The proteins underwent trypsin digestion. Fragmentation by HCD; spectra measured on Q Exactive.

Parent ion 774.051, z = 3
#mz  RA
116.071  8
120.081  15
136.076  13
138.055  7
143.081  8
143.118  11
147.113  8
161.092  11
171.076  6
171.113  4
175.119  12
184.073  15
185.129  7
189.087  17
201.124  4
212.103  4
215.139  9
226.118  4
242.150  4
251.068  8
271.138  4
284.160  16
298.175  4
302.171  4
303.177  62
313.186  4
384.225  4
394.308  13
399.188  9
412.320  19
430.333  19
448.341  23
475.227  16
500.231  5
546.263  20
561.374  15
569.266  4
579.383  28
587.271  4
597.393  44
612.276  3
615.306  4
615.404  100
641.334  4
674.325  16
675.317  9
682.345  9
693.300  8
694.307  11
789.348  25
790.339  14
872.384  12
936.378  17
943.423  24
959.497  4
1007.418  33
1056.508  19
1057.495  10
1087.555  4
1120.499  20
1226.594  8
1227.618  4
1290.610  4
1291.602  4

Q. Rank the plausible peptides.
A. STLTDSLVAAAGIIAM[Oxidation]DQAGDQR
Confidence: secure, 99%
Could also be: none

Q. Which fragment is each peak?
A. 303.177 is y2, 1007.418 is y9, 789.348 is y7, 943.423 is y9-CH4SO, 1120.499 is y10, 546.263 is y5, 1056.508 is y10-CH4SO, 936.378 is y8, 189.087 is b2, 674.325 is y6, 475.227 is y4, 284.160 is b3-H2O, 872.384 is y8-CH4SO, 175.119 is y1, 161.092 is a2, 171.076 is b2-H2O, 500.231 is b5-H2O, 1087.555 is b12, 302.171 is b3, 959.497 is b10, 242.150 is internal VAA, 587.271 is b6-H2O, 313.186 is internal VAAA, 1290.610 is y12, 271.138 is internal AAAG

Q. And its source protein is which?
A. Tr-type G domain-containing protein (D9Q98_008734, A0A9D4YUI2), residues 33 to 55.

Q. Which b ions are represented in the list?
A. b2, b3, b10 and b12.